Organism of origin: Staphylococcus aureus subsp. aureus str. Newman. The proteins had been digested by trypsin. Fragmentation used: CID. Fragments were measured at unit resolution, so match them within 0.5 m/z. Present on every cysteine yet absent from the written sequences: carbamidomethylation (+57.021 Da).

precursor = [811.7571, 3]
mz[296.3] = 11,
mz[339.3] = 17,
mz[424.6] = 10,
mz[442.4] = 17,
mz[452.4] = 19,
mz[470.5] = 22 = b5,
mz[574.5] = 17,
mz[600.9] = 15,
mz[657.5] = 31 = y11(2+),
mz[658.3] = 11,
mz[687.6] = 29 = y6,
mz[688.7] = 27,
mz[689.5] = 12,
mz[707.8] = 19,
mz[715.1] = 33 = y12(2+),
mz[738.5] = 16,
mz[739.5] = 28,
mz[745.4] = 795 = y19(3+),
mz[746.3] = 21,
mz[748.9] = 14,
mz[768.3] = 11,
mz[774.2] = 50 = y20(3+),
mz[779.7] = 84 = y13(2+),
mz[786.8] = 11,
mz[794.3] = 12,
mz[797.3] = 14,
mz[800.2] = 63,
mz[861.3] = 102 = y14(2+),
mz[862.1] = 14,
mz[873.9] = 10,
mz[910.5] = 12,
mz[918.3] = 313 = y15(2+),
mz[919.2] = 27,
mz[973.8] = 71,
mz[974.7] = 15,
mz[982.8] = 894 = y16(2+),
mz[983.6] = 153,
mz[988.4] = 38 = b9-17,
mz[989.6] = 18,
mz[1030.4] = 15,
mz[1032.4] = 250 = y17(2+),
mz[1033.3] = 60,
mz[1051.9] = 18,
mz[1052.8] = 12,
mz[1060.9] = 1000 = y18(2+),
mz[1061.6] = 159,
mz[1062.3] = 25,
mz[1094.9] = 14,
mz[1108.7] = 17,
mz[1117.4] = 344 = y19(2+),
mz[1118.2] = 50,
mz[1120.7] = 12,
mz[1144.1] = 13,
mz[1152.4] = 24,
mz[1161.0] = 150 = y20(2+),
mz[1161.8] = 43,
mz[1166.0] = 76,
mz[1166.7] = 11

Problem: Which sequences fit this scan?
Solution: LSLGVENYEDIERDIIQALDK
Estimated confidence: very high

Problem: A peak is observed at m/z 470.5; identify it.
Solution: m/z 470.5: b5, the first 5 residues (LSLGV), charge 1+.